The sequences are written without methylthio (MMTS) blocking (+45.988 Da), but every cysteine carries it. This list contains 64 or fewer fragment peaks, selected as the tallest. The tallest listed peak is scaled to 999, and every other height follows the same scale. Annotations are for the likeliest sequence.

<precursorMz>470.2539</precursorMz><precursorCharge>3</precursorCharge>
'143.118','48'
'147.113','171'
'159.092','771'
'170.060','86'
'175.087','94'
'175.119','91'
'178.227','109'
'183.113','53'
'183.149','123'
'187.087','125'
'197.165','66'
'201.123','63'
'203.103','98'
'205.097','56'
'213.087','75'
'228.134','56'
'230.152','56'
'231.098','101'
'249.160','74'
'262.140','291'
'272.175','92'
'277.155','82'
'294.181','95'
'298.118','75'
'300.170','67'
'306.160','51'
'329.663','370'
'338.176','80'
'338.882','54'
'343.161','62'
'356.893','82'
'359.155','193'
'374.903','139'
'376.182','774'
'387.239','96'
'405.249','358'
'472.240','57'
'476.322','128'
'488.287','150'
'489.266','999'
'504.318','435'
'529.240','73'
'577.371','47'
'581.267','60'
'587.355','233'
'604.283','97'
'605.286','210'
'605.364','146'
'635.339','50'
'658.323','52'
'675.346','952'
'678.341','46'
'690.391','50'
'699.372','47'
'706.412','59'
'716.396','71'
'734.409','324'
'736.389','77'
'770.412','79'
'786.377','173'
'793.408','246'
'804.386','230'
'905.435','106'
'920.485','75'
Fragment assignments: 489.266 = y4 | 675.346 = y5 | 376.182 = y3 | 159.092 = Imm-W | 504.318 = b4 | 329.663 = y5-17^2 | 405.249 = b3 | 734.409 = b6 | 262.140 = y2 | 587.355 = b5-18 | 804.386 = y6 | 359.155 = y3-17 | 786.377 = y6-18 | 147.113 = y1 | 605.364 = b5 | 476.322 = a4 | 905.435 = y7 | 231.098 = int TE | 203.103 = int TE-28 | 387.239 = b3-18 | 294.181 = b5-18^2 | 272.175 = int WL-28 | 277.155 = int YL | 338.176 = y5^2 | 213.087 = int TE-18 | 920.485 = b7 | 249.160 = int YL-28 | 529.240 = int WLND | 716.396 = b6-18 | 300.170 = int WL | 201.123 = int VT | 343.161 = int LND | 706.412 = a6 | 472.240 = y4-17 | 228.134 = int LN | 183.113 = int VT-18 | 658.323 = y5-17 | 577.371 = a5
Call: KYLVTEWLNDK, 99%
Elemental formula: C66H101N15O19; Calculated monoisotopic mass: 1407.7398 Da; Explained intensity: 78%; Bond coverage: 8 of 10; Protein's organism: Mus musculus; Measured neutral mass: 1407.740 Da

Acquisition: Sample organism: Mus musculus. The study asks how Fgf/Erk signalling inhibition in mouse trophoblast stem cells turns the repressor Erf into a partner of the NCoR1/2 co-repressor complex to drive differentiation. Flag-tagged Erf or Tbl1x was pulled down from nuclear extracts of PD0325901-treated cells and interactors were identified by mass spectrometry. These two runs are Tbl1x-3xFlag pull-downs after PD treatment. Sample conditions: strain: TSGFP trophoblast stem cell line; material: trophoblast stem cells; genotype: Tbl1x-3xFlag overexpression; treatment: PD0325901; dose: 3 µM; extract: anti-FLAG co-immunoprecipitation of nuclear extract, on-bead digest; method: Orbitrap Fusion Lumos. Digestion of the proteins employed trypsin. MS/MS fragmentation: HCD.